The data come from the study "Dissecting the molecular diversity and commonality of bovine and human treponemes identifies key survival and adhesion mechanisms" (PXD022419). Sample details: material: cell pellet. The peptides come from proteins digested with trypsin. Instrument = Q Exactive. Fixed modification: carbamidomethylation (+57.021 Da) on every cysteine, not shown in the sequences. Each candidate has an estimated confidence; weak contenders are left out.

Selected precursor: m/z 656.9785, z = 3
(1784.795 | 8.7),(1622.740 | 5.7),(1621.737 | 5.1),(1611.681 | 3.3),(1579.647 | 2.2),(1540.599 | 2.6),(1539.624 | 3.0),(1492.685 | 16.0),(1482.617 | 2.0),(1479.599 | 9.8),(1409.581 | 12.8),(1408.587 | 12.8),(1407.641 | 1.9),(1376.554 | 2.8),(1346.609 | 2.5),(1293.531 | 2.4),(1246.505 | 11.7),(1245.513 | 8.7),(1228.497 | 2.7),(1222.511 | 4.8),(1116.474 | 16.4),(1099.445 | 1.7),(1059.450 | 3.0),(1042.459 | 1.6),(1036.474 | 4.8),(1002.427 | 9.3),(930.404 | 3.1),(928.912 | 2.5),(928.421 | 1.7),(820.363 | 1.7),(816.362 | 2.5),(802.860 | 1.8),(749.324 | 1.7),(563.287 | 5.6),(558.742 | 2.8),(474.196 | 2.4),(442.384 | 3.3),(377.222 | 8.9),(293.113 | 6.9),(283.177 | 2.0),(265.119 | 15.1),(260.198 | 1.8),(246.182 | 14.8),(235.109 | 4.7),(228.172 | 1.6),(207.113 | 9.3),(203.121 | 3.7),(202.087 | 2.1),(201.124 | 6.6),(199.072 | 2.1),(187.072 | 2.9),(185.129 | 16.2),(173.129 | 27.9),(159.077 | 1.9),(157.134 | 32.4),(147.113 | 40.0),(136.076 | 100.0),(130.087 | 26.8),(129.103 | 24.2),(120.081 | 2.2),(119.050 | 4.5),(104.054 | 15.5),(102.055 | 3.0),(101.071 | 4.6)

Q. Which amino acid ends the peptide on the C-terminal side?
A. That is lysine (K).

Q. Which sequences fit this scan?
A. LAYENGERPFNDADMVK [firm, 99%]

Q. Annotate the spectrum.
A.
- 147.11: y(1)
- 246.18: y(2)
- 377.22: y(3)
- 563.29: y(5)
- 1036.47: y(9)
- 1492.69: y(13)
- 1621.74: y(14)
- 1784.80: y(15)
- 928.42: y(16)^2+
- 185.13: b(2)
- 129.10: y(1)-H2O
- 130.09: y(1)-NH3
- 228.17: y(2)-H2O
- 802.86: y(14)-NH3^2+
- 157.13: a(2)
- 159.08: internal-GE-CO
- 187.07: internal-GE
- 207.11: internal-AY-CO
- 235.11: internal-AY
- 265.12: internal-YE-CO
- 293.11: internal-YE
- 474.20: internal-PFND
- 102.06: immonium E
- 104.05: immonium M
- 120.08: immonium F
- 136.08: immonium Y
- 1622.74: y(14) isotope